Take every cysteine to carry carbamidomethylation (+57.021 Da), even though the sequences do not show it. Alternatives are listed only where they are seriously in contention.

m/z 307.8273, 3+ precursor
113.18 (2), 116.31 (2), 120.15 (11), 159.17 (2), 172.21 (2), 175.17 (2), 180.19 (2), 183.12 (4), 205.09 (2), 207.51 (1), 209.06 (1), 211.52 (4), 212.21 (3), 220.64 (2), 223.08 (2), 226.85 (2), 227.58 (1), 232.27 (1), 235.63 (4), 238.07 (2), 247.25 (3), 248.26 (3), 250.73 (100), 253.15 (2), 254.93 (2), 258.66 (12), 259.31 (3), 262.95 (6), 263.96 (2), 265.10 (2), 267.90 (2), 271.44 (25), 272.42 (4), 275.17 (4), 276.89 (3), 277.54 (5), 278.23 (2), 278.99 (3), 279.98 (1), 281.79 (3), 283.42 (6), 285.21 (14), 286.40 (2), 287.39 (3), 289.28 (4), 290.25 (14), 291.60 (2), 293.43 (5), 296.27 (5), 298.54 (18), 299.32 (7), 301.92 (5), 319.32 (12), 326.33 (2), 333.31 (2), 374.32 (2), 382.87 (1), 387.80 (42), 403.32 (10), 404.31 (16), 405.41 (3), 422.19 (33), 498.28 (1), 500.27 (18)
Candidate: FHHPIDR
P(correct): 99%
Alternative assignments: none found
PTMs: none | Formula: C42H60N14O10 | Monoisotopic mass: 920.4617 Da | Bonds covered: 6 of 6 | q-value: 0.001 | Precursor neutral mass: 920.460 Da | Stretches of unproven order: none
Assignments: 120.15: F immonium; 250.73: y4++; 285.21: b2+; 290.25: y2+; 319.32: y5++; 374.32: b6++; 387.80: y6++; 403.32: y3+; 404.31: b3-H2O+; 405.41: b3-H2O+ M+1; 422.19: b3+; 500.27: y4+

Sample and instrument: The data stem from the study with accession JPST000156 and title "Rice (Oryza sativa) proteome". Sample from Oryza sativa. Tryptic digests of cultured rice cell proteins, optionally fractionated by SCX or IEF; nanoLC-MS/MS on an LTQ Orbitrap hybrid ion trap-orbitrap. Experimental condition: material: undifferentiated cultured cells; extract: tryptic digest; fraction: IEF fraction 4. Digest: trypsin. Spectra from LTQ Orbitrap. Low-resolution MS/MS; allow 0.5 m/z on fragment masses.